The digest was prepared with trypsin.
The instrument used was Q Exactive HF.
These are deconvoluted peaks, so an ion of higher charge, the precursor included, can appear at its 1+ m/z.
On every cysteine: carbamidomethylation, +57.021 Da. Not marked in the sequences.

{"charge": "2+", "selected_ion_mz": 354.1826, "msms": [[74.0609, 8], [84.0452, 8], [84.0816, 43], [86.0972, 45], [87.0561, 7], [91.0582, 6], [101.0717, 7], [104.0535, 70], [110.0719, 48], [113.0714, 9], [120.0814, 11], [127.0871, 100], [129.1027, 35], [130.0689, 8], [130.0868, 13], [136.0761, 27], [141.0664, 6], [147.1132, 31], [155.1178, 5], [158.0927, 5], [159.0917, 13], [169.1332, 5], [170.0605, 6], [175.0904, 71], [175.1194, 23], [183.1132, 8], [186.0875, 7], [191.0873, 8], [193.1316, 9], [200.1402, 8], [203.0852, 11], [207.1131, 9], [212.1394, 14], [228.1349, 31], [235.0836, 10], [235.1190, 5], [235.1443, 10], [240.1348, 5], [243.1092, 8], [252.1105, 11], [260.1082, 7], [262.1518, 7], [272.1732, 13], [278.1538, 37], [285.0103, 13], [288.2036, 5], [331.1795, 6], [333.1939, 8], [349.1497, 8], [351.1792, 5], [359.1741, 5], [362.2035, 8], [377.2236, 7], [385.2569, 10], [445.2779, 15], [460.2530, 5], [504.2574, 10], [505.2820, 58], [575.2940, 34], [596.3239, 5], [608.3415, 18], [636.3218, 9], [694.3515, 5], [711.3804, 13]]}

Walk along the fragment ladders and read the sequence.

Taking the precursor at m/z 354.1826 with its charge of 2+, we get a neutral mass of 706.351 Da.

y-ion series, C-terminus onward, starting at 19.018 (water plus a proton):
y1 147.1132: +128.0954 = K
y2 278.1538: +131.0406 = M
y3 377.2236: +99.0698 = V
y 505.2820: +128.0584 = a gap that fits Q, or A + G (order open)
y 636.3218: +131.0398 = M
From the last y ion up to MH+: 71.04 = A

Reading the b ions from the N-terminus, with a proton (1.007) as the start:
b2 203.0852: +202.0779 = a gap that fits A + M, or D + S, or T + T (order open)
b3 260.1082: +57.0230 = G

Given the precursor mass, the b ion at 260.1082 and the y ion at 377.2236 break bonds that are 71.03 apart: A

Peptide: AMGAVMK | calculated mass: 706.351 Da.

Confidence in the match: 99%
Peak labels:
- 84.0816: imm K-NH3
- 104.0535: imm M
- 129.1027: y1-H2O
- 130.0868: y1-NH3
- 147.1132: y1
- 175.0904: a2
- 203.0852: b2
- 228.1349: internal-GAV
- 260.1082: b3
- 278.1538: y2
- 359.1741: internal-MGAV
- 377.2236: y3
- 505.2820: y5
- 636.3218: y6